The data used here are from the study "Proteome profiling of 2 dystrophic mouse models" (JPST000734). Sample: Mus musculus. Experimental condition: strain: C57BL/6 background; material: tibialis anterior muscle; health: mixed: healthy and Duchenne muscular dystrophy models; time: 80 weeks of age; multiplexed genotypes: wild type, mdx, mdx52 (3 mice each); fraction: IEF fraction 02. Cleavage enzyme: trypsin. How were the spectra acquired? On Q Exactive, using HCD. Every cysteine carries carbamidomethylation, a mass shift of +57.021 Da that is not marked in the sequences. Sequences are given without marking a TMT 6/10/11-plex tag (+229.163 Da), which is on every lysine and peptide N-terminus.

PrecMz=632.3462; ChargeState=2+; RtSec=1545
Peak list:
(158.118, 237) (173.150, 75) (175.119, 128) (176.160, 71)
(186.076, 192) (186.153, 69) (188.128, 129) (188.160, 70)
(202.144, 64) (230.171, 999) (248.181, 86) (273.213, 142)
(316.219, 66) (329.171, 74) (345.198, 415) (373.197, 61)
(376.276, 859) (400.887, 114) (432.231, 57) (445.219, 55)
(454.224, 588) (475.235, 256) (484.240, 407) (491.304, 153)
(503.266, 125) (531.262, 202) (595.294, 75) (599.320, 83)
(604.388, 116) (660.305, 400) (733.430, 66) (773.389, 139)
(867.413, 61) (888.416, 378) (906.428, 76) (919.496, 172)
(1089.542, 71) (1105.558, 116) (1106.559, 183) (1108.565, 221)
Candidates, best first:
1) DGEEIDK	0.98
Theoretical neutral mass: 1262.6760 Da; Precursor error: +1.5 ppm; Bonds covered: 5 of 6; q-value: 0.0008; Species: Mus musculus; Order taken from the database: G2-E3
Annotation:
y1	376.28
y2	491.30
y3	604.39
y4	733.43
y6	919.50
b1	345.20
b3	531.26
b4	660.31
b5	773.39
b6	888.42
a3	503.27
cleaved tag	230.17